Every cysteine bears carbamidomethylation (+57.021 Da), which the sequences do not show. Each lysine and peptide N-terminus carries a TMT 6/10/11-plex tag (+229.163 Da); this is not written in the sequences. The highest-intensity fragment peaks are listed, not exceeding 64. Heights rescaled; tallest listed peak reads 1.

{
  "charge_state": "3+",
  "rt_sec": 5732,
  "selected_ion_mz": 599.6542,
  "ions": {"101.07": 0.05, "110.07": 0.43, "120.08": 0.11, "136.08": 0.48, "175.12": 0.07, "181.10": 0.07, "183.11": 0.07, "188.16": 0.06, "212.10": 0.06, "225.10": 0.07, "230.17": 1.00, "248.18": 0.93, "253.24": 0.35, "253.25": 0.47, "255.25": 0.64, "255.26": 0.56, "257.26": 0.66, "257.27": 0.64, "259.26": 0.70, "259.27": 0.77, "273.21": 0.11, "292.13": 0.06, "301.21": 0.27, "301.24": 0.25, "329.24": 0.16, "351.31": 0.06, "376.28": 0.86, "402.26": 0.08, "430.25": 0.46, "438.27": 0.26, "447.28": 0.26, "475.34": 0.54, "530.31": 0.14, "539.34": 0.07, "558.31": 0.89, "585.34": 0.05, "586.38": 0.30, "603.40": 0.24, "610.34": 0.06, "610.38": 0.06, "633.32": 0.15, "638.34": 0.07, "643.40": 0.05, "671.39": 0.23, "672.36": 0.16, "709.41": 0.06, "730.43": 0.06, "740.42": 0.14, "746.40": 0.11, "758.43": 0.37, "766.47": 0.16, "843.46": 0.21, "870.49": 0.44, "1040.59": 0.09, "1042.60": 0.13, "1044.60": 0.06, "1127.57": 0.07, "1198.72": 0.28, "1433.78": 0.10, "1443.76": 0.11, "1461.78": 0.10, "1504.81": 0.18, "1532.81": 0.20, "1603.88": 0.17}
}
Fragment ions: [(110.07, "imm H"), (120.08, "imm F"), (175.12, "y1"), (230.17, "intact tag"), (273.21, "a1"), (301.21, "b1"), (438.27, "b2"), (585.34, "b3"), (633.32, "y5"), (746.40, "y6"), (843.46, "y7")]
Candidate: AHFSPNAPLSIEER, 0.90
Molecular formula: C77[13C]4H126N21[15N]O24
Monoisotopic mass: 1795.9420 Da
Mass error: -0.7 ppm
Explained intensity: 16%
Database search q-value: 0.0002

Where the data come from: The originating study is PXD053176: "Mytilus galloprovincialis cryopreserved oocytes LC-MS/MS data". Sample: Mytilus galloprovincialis. Sample conditions: material: oocytes; multiplexed conditions: seawater control, DMSO 1.5 M, ethylene glycol 1.5 M, each cryoprotectant with flash freezing or monitored slow freezing; fraction: 6. Proteins were cut into peptides with trypsin. Spectra were acquired on LTQ Orbitrap Elite.